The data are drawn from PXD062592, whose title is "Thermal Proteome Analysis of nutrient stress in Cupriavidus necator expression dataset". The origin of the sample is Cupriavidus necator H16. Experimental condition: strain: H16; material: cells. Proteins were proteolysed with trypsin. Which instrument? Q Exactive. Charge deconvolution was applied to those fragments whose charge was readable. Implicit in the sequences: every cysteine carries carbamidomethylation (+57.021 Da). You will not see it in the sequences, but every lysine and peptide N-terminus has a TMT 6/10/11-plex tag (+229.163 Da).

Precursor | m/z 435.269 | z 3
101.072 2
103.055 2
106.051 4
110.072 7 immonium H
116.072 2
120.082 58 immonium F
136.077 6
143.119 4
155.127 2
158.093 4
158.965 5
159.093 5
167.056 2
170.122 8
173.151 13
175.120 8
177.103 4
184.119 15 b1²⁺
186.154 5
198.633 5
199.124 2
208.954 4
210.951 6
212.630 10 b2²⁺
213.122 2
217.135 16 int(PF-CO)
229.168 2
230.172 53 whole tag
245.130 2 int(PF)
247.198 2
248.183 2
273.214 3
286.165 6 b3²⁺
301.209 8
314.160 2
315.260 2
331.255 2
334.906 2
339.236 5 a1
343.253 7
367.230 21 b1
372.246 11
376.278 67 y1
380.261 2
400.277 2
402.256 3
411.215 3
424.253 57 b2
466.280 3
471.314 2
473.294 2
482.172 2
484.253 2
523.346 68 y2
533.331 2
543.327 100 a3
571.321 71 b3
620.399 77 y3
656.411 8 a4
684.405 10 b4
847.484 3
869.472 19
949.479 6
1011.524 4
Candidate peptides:
#1 HGFLPFK (prob. 95%)
PTMs: only the fixed ones
Calculated monoisotopic mass: 1302.7854 Da
Source protein: Ribonuclease E (cafA2, Q0K8K8)
Protein positions: 65-71
Protein's organism: Cupriavidus necator
Measured neutral mass: 1302.785 Da
Order not fixed by the main ion series: none